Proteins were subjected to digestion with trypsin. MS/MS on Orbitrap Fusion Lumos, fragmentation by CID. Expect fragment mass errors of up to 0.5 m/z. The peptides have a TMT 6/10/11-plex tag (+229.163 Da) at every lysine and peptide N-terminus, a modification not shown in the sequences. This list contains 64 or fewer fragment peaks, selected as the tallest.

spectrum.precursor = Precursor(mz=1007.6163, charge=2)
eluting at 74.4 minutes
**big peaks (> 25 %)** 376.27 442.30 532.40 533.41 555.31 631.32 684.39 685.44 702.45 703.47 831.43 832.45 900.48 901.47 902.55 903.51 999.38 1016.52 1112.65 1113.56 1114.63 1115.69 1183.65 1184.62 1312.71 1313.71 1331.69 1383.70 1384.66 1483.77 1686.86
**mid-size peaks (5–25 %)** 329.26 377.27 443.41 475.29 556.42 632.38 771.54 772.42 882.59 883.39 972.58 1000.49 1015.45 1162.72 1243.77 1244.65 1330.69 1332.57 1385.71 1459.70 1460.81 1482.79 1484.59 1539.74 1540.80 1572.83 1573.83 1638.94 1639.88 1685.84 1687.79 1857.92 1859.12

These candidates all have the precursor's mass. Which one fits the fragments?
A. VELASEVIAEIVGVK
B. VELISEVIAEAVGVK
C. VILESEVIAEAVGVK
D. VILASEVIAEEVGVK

It's C: VILESEVIAEAVGVK. Matched ions (b and y): 10 for A, 24 for B, 28 for C and 14 for D.

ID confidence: 0.99
Ion assignments:
- b1, 329.26
- y1, 376.27
- y1 isotope, 377.27
- b2, 442.30
- b2 isotope, 443.41
- y2, 475.29
- y3, 532.40
- y3 isotope, 533.41
- b3, 555.31
- y4, 631.32
- y4 isotope, 632.38
- b4, 684.39
- y5, 702.45
- y5 isotope, 703.47
- b5, 771.54
- y6, 831.43
- y6 isotope, 832.45
- b6-H2O, 882.59
- b6, 900.48
- y7, 902.55
- y7 isotope, 903.51
- y8, 1015.45
- b8, 1112.65
- y9, 1114.63
- y9 isotope, 1115.69
- b9, 1183.65
- y10, 1243.77
- y10 isotope, 1244.65
- b10, 1312.71
- y11-NH3, 1313.71
- y11, 1330.69
- b11, 1383.70
- y12, 1459.70
- y12 isotope, 1460.81
- b12, 1482.79
- b13, 1539.74
- y13, 1572.83
- b14, 1638.94
- y14, 1685.84